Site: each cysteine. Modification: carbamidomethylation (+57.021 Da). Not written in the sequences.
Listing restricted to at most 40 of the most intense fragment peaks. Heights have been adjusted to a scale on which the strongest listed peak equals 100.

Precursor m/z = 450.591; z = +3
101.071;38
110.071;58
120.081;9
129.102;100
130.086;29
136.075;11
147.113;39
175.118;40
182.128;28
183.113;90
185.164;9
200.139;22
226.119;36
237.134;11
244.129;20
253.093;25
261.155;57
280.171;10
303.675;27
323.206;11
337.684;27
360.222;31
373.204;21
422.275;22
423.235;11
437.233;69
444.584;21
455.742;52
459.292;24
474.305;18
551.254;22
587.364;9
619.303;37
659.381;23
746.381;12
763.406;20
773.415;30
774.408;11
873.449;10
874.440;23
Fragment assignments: 101.07 a1, 110.07 H immonium, 129.10 y1-H2O, 130.09 y1-NH3, 147.11 y1, 200.14 a2, 237.13 internal-VH, 244.13 y2-NH3, 253.09 internal-HD, 261.16 y2, 280.17 b5-H2O²⁺, 323.21 b3-H2O, 337.68 b6-H2O²⁺, 360.22 y3, 373.20 b7-H2O²⁺, 422.28 b4-H2O, 437.23 b8-H2O²⁺, 444.58 p-H2O³⁺, 455.74 y8²⁺, 459.29 y4, 746.38 b7-NH3, 763.41 b7, 773.42 y7, 873.45 b8-H2O, 874.44 b8-NH3
Top hit: QVLVHDAQVVNK [99%]
Formula: C59H100N18O18 | Monoisotopic mass: 1348.7463 Da | Backbone bonds with an ion: 7 of 11 | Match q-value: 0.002 | Observed mass: 1348.751 Da | Order not fixed by the main ion series: Q1-V4, D6-A7

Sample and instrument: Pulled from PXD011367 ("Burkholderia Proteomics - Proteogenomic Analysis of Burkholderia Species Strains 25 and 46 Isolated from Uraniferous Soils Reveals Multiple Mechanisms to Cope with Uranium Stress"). Organism of origin: Burkholderia sp. H5.7(2011). Cell pellets lysed in SDS buffer with freeze-thaw and bead beating; SDS-PAGE lanes cut into four sections, in-gel trypsin digestion; nanoLC C18 60 min gradient, Q Exactive HF data-dependent MS/MS; three technical replicates. The protease here was trypsin.